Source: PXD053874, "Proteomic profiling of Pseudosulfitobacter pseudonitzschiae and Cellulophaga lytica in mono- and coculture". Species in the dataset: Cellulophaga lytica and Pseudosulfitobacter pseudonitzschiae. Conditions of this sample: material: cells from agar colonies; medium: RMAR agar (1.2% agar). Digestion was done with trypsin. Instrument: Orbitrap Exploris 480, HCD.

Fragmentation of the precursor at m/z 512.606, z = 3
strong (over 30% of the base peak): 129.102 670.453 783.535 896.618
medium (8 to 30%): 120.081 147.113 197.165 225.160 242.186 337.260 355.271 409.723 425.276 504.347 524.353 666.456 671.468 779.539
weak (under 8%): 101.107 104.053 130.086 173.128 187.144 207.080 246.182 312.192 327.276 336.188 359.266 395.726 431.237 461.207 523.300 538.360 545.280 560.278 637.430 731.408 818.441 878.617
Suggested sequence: TLVKWDTFNGAAGR (prob. 0.60)
Fragment assignments: 101.107 = imm(K) | 120.081 = imm(F) | 187.144 = a2 | 425.276 = b4-17 | 431.237 = y5 | 545.280 = y6
Likely also present: KLIPTLLVK, 2+, precursor 512.86. Ions: 147.113 = y1 | 242.186 = b2 | 246.182 = y2 | 355.271 = b3 | 359.266 = y3 | 666.456 = b6 | 670.453 = y6 | 779.539 = b7 | 783.535 = y7 | 896.618 = y8